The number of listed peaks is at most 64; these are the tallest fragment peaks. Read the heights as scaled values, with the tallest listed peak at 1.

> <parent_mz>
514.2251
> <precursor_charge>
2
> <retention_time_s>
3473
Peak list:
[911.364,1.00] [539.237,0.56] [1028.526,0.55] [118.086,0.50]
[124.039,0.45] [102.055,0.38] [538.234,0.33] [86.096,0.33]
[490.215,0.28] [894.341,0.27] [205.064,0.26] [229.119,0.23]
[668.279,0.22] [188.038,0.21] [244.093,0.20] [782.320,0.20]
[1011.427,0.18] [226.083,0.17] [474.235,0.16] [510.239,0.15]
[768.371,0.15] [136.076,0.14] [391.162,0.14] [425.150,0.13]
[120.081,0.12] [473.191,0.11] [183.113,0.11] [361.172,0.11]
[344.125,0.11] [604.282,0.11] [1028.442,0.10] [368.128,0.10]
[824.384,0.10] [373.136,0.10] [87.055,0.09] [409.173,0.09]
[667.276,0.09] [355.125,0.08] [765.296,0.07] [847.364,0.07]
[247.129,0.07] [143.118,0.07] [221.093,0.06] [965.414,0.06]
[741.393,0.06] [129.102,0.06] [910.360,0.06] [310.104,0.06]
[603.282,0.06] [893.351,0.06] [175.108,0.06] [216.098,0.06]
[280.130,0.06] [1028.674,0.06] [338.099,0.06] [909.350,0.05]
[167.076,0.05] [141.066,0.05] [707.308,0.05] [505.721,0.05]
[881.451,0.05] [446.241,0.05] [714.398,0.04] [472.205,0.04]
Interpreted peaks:
86.096 → imm. L/I
87.055 → imm. N
102.055 → imm. E
118.086 → y1+
136.076 → imm. Y
141.066 → b2-CH4SO+
205.064 → b2+
229.119 → y2-H2O+
247.129 → y2+
355.125 → ENE-H2O internal
361.172 → y3+
368.128 → b3+
373.136 → ENE internal
425.150 → b4+
472.205 → y4-H2O+
473.191 → y4-NH3+
474.235 → b5-CH4SO+
490.215 → y4+
510.239 → a5+
538.234 → b5+
603.282 → b6-CH4SO+
667.276 → b6+
910.360 → b8+
Call: GM[Oxidation]YGIENEV
How sure: firm
Competing matches: nothing close
PTMs: oxidation on M2; Molecular formula: C43H66N10O17S; Precursor error: +2.8 ppm; Intensity explained: 38%; Cleavages seen: 7 of 8; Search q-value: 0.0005; Protein: L-lactate dehydrogenase B chain (LDHB, P07195); Location: 280-288; Residues whose order the peaks leave open: G1-M2

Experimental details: Sample: Homo sapiens. Experimental condition: run type: fraction series; strain: SK-N-MC expressing HLA-A*02:01; material: cells; health: Ewing sarcoma; treatment: untreated; extract: HLA class I peptides (bb7.2 immunoprecipitation); fraction: 9. No protease digestion was performed before the peptides were measured. Run on Orbitrap Fusion.